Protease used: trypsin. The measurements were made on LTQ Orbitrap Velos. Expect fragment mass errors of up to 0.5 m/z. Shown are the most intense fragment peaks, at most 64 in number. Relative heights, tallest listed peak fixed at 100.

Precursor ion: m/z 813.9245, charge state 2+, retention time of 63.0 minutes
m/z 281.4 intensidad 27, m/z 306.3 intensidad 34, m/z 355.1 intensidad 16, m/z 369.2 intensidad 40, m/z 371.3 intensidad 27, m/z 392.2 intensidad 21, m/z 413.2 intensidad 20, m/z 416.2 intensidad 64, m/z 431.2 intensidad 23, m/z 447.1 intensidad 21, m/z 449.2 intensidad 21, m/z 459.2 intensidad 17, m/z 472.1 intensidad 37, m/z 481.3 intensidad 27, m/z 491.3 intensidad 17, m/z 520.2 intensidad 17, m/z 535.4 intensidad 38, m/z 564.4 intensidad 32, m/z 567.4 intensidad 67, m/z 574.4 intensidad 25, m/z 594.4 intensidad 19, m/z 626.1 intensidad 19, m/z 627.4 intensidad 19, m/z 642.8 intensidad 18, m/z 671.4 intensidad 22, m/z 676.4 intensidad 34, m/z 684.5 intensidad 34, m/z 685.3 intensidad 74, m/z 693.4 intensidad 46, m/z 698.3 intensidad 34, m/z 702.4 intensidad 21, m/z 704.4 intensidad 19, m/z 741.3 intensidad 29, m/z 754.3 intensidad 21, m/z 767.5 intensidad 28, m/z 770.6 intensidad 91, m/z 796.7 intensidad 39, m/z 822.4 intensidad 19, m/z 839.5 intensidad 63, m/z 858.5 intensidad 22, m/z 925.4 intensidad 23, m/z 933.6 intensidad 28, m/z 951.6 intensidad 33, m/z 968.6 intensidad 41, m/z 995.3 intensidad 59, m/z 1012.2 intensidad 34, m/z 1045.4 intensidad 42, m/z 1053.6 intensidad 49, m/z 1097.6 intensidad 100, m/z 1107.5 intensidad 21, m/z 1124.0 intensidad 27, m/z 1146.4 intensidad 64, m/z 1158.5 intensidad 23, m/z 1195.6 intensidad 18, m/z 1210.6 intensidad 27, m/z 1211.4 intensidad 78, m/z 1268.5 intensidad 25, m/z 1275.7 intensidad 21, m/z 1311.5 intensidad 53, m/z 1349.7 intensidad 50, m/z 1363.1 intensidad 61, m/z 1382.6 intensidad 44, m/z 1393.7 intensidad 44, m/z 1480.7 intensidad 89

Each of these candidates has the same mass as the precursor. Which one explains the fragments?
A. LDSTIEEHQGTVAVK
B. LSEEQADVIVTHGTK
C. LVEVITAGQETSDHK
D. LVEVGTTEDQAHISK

Pick A, LDSTIEEHQGTVAVK.

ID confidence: 99%
Interpreted peaks: y4+ 416.2 | y6+ 574.4 | y7+ 702.4 | y8+ 839.5 | y9+ 968.6 | y10+ 1097.6 | y11+ 1210.6 | y12+ 1311.5 | b8+ 925.4 | b9+ 1053.6 | b11+ 1211.4 | b14+ 1480.7 | y8-NH3+ 822.4